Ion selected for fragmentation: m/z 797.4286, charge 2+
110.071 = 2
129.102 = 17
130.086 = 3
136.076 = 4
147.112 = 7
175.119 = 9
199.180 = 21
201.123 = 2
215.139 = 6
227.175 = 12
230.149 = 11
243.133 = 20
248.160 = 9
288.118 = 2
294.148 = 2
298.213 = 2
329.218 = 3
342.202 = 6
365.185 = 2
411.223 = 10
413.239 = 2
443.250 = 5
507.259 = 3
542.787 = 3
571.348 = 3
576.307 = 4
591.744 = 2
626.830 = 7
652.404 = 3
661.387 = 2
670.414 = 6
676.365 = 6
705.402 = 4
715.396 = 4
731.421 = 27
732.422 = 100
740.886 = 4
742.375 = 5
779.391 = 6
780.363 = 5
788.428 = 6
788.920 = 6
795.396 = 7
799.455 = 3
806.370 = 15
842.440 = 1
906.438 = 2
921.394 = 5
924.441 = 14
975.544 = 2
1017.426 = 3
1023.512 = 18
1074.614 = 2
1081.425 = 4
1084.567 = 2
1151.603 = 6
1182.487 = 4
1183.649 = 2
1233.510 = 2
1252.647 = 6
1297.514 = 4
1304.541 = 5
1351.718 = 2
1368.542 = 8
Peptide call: LEVTKVEGNNVYTK (confidence 99%)
Mods: none | Calculated monoisotopic mass: 1592.8410 Da | Error: +1.0 ppm | Intensity explained: 44% | Backbone bonds with an ion: 11 of 13 | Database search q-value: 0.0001 | Measured neutral mass: 1592.843 Da
What each peak is: 243.133 b2; 1023.512 y9; 129.102 y1-H2O; 924.441 y8; 230.149 y2-H2O; 411.223 y3; 248.160 y2; 795.396 y7; 626.830 y11++; 147.112 y1; 1151.603 y10; 676.365 y12++; 670.414 b6; 788.428 prec-H2O++; 215.139 a2; 788.920 prec-NH3++; 342.202 b3; 1252.647 y11; 443.250 b4; 136.076 imm Y; 576.307 y10++; 740.886 y13++; 542.787 b10++; 329.218 int VTK; 130.086 y1-NH3; 571.348 b5; 652.404 b6-H2O; 799.455 b7; 1351.718 y12; 1084.567 b10; 906.438 y8-H2O; 201.123 int VT

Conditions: enzyme=trypsin.